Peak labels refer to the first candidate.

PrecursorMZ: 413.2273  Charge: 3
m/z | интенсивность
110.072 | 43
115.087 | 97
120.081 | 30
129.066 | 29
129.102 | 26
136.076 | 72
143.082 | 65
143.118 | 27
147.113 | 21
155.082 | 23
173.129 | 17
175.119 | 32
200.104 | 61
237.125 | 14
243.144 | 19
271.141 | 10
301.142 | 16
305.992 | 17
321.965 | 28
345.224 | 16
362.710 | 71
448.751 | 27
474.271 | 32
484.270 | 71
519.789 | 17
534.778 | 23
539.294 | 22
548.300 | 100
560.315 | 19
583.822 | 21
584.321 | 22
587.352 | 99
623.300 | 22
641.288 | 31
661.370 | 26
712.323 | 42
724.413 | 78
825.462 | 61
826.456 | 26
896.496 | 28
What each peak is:
ion	m/z
Imm-H	110.072
a2	115.087
int. AG	129.066
b2	143.082
y1	175.119
b3	200.104
a4	243.144
b4	271.141
y3	345.224
y6^2	362.710
y8^2	448.751
y4	474.271
y9^2	484.270
y10^2	519.789
y11-H2O^2	539.294
y11^2	548.300
y12^2	583.822
y12^2 M+1	584.321
y5	587.352
y6	724.413
y7	825.462
y8	896.496
Candidate: AAGAAATHLEVAR
Probability: 99%
Modified residues: none; Chemical formula: C52H88N18O17; Calculated monoisotopic mass: 1236.6575 Da; Mass error: +2.1 ppm; Stretches of unproven order: V11-A12

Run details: Sample source (organism): Homo sapiens. Fragmentation | HCD.